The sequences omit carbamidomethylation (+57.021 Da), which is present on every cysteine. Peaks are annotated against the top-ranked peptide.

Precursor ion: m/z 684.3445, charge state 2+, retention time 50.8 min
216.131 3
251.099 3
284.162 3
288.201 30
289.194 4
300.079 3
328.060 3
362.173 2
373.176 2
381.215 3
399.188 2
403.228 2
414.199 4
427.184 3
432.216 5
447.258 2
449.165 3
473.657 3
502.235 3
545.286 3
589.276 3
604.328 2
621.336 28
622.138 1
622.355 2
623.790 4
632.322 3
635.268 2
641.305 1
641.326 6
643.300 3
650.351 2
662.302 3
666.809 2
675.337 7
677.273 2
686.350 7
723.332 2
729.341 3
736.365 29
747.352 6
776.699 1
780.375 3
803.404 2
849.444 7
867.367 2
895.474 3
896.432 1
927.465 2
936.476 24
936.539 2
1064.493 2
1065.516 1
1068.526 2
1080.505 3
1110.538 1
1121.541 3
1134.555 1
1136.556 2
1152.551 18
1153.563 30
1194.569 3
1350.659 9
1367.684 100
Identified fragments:
1367.68,p
288.20,y2
736.37,y6
621.34,y5
936.48,y8
1152.55,y10
849.44,y7
675.34,p-H2O++
747.35,b7
414.20,b4-H2O
216.13,b2
632.32,b6
449.17,DFAD internal
729.34,b7-H2O
403.23,y3
604.33,a6
1134.56,y10-H2O
1065.52,y9
Candidate sequences:
* SKSESLDFADLR (0.99)
Mods: none | Precursor error: +1.2 ppm | Share of listed intensity explained: 64% | Bond coverage: 8 of 11 | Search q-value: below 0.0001 | Precursor neutral mass: 1366.674 Da | Order not fixed by the main ion series: S1-K2, F8-A9, L11-R12

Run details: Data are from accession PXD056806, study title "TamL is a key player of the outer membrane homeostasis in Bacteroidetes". Species: Flavobacterium johnsoniae. Recorded for this sample: medium: CYE medium. For digestion, trypsin was used. Run on timsTOF Pro.